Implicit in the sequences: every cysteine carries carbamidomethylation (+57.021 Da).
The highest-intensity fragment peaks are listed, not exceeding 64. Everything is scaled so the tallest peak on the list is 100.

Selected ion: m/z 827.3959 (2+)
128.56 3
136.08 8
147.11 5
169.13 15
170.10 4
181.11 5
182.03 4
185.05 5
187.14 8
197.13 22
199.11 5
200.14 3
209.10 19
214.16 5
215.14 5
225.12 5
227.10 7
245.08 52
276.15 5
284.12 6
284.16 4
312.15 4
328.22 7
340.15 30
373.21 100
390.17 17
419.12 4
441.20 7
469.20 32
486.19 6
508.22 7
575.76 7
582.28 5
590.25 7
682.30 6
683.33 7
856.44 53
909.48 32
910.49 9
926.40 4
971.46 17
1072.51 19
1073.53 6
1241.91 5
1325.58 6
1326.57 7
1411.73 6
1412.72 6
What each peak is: y1 = 147.11 | int(LT-CO) = 187.14 | a2 = 197.13 | int(PE-CO) = 199.11 | int(LT) = 215.14 | b2 = 225.12 | int(PE) = 227.10 | int(DE) = 245.08 | y2 = 276.15 | int(PDA) = 284.12 | a3 = 312.15 | b3 = 340.15 | y3 = 373.21 | a4 = 441.20 | b4 = 469.20 | b5 = 582.28 | b6 = 683.33 | y8 = 856.44 | y9 = 971.46 | y10 = 1072.51
Proposed sequence: [-17.0265]-QLDELTDPDASIPEK (confident, 99%)
Modified residues: cyclisation to pyroglutamate on the N-terminus | Bond coverage: 9 of 14 | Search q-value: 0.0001 | Protein match: DNA topoisomerase I (LOC113493278, A0A7E5VFB6) | Observed mass: 1652.777 Da | Order not fixed by the main ion series: Q1-L2, P8-I12

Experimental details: The study covers Spodoptera frugiperda and Trichoplusia ni. Sample conditions: strain: High Five; material: cells; extract: tryptic peptides, high pH reversed-phase prefractionated; method: MaxQuant Andromeda peak list, HCD FTMS. The digestion used trypsin. Charge deconvolution was applied to those fragments whose charge was readable.